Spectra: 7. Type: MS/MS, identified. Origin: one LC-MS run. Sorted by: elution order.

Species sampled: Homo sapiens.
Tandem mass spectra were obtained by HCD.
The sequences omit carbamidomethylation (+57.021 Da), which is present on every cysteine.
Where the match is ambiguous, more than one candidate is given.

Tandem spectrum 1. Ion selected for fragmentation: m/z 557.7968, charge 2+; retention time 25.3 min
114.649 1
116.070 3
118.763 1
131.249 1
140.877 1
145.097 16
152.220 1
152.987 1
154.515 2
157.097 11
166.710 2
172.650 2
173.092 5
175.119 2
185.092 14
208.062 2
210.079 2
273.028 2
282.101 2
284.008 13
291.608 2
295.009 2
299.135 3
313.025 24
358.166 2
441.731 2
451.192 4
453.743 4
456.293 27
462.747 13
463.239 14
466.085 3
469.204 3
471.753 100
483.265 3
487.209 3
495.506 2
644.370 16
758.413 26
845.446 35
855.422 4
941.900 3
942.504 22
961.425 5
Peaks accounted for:
175.119 y1
456.293 y4
644.370 y6
758.413 y7
845.446 y8
942.504 y9
471.753 y9++
173.092 b2
462.747 y9-H2O++
463.239 y9-NH3++
145.097 a2
157.097 int(PS-CO)
185.092 int(PS)
299.135 int(PSN)
Call: TAPSNSTPIAR
Estimated confidence: 99%
Mods: none
Chemical formula: C46H79N15O17
Calculated monoisotopic mass: 1113.5778 Da

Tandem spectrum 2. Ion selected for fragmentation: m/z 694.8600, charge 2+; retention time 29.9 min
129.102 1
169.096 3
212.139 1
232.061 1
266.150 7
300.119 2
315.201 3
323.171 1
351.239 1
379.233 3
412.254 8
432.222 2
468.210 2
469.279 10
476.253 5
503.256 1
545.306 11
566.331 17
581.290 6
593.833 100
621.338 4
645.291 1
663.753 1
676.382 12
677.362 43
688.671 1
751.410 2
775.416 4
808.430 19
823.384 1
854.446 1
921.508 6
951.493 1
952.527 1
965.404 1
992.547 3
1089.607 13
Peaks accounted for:
315.201 y3
412.254 y4
469.279 y5
566.331 y6
751.410 y8
808.430 y9
921.508 y10
992.547 y11
1089.607 y12
545.306 y12++
593.833 y13++
300.119 b3
468.210 b5
581.290 b6
823.384 b9
129.102 y1-H2O
677.362 y7-NH3
169.096 int(PA)
266.150 int(PPA)
323.171 int(GPPA)
379.233 int(PPAI)
Call: SDPPAIGGQPGPPAK
Estimated confidence: 99%
Mods: none
Chemical formula: C61H97N17O20
Calculated monoisotopic mass: 1387.7096 Da

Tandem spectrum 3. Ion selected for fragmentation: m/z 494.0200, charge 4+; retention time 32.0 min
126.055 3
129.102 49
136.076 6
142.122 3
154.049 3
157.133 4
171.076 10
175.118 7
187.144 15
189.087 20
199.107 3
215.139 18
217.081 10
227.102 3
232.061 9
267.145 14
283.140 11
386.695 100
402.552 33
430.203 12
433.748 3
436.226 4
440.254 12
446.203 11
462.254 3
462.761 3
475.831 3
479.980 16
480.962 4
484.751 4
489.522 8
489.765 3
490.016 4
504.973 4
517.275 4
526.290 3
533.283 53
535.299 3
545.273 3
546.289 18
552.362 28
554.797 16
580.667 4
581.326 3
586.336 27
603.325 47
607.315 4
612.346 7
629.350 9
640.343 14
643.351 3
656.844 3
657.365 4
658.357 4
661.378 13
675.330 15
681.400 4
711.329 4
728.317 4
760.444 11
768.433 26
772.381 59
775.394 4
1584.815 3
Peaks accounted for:
175.118 y1
436.226 y3
533.283 y4
267.145 y4++
661.378 y5
760.444 y6
462.254 y7++
526.290 y8++
554.797 y9++
603.325 y10++
402.552 y10+++
586.336 y15+++
629.350 y16+++
217.081 b2
430.203 b4
640.343 b6
768.433 b7
607.315 b11++
656.844 b12++
546.289 y9-NH3++
517.275 b10-NH3++
189.087 a2
612.346 a6
489.522 prec-H2O++++
489.765 prec-NH3++++
658.357 prec+++
283.140 int(PGQ)
446.203 int(PGQY)
545.273 int(PGQYV)
136.076 imm(Y)
490.016 prec-NH3++++ M+1
Call: SEGRPLKPGQYVKPNFR
Estimated confidence: 90%
Mods: none
Chemical formula: C89H141N27O24
Calculated monoisotopic mass: 1972.0643 Da

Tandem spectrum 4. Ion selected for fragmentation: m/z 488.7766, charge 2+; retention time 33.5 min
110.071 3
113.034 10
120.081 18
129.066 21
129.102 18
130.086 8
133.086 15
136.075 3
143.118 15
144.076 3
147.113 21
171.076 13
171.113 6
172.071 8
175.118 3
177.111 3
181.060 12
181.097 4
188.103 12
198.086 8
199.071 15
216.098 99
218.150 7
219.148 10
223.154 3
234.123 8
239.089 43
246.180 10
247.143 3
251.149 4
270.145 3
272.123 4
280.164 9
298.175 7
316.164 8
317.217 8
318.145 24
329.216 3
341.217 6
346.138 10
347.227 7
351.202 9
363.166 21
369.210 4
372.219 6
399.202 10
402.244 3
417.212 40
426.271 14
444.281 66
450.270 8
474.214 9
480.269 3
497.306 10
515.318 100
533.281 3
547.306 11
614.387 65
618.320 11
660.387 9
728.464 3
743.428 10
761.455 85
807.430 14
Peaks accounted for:
147.113 y1
246.180 y2
347.227 y3
444.281 y4
515.318 y5
614.387 y6
761.455 y7
216.098 b2
363.166 b3
129.102 y1-H2O
130.086 y1-NH3
329.216 y3-H2O
426.271 y4-H2O
497.306 y5-H2O
198.086 b2-H2O
199.071 b2-NH3
346.138 b3-NH3
188.103 a2
143.118 int(VA-CO)
171.113 int(VA)
219.148 int(FV-CO)
247.143 int(FV)
270.145 int(APT)
280.164 int(PTV-H2O)
298.175 int(PTV)
120.081 imm(F)
Call: TNFVAPTVK
Estimated confidence: 99%
Mods: none
Chemical formula: C45H73N11O13
Calculated monoisotopic mass: 975.5389 Da

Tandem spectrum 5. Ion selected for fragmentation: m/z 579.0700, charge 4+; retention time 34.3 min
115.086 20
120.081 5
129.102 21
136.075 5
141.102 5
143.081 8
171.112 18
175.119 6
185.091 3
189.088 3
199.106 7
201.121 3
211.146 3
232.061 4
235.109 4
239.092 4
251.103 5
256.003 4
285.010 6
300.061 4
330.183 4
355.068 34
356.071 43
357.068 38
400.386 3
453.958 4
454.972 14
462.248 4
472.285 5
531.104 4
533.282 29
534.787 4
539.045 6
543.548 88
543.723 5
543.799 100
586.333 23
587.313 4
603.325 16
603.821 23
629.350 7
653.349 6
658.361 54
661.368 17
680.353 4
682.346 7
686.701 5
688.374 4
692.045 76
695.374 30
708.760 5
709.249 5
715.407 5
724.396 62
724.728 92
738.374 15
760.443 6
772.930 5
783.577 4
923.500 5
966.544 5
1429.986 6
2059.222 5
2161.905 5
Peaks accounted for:
175.119 y1
533.282 y4
661.368 y5
760.443 y6
923.500 y7
586.333 y15+++
629.350 y16+++
658.361 y17+++
692.045 y18+++
724.396 y19+++
543.548 y19++++
143.081 b2
603.325 b12++
715.407 y12-NH3++
115.086 a2
120.081 imm(F)
136.075 imm(Y)
543.799 y19++++ M+1
603.821 b12++ M+1
724.728 y19+++ M+1
Call: AAPTSEGRPLKPGQYVKPNFR
Estimated confidence: 99%
Mods: none
Chemical formula: C104H165N31O29
Calculated monoisotopic mass: 2312.2389 Da

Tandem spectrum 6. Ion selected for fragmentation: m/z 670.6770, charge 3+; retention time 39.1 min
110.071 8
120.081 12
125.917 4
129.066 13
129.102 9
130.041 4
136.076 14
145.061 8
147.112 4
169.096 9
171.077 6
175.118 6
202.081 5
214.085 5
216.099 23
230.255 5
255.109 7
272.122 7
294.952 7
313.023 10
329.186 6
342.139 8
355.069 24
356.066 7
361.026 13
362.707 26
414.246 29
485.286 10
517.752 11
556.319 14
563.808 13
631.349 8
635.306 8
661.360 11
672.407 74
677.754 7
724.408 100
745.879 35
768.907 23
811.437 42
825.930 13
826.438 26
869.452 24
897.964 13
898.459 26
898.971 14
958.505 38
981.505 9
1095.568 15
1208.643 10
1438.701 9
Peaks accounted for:
175.118 y1
414.246 y4
485.286 y5
556.319 y6
724.408 y8
362.707 y8++
811.437 y9
958.505 y10
1095.568 y11
1208.643 y12
661.360 y13++
768.907 y15++
825.930 y16++
869.452 y17++
897.964 y18++
129.066 b2
216.099 b3
255.109 b4-H2O
342.139 b5-H2O
517.752 b11-H2O++
635.306 b13-NH3++
145.061 int(GS)
169.096 int(PA)
202.081 int(SN)
110.071 imm(H)
120.081 imm(F)
826.438 y16++ M+1
898.459 y18++ M+1
Call: AGSGSNSQLLHFSPAAAPAAR
Estimated confidence: 99%
Mods: none
Chemical formula: C86H136N28O28
Calculated monoisotopic mass: 2009.0079 Da

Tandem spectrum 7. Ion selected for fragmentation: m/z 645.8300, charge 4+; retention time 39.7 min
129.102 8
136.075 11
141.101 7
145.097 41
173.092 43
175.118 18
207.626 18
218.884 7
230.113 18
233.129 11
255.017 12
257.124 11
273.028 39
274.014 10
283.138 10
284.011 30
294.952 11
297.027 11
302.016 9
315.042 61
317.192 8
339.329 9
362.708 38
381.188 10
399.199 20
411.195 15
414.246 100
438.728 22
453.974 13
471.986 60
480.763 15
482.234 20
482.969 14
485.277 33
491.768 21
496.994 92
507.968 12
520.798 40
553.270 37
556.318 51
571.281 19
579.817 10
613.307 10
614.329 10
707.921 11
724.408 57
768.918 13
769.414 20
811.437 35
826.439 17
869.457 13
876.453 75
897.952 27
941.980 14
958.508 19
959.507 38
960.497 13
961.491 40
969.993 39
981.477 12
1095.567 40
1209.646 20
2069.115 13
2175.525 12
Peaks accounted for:
175.118 y1
317.192 y3
414.246 y4
207.626 y4++
485.277 y5
556.318 y6
724.408 y8
362.708 y8++
811.437 y9
958.508 y10
1095.567 y11
768.918 y15++
869.457 y17++
969.993 y20++
173.092 b2
230.113 b3
571.281 b8
283.138 b4-H2O
411.195 b6-H2O
482.234 b7-H2O
553.270 b8-H2O
145.097 a2
257.124 int(AGAG)
769.414 y15++ M+1
Call: TAGAGAAAAGSGSNSQLLHFSPAAAPAAR
Estimated confidence: 99%
Mods: none
Chemical formula: C109H174N36O37
Calculated monoisotopic mass: 2579.2841 Da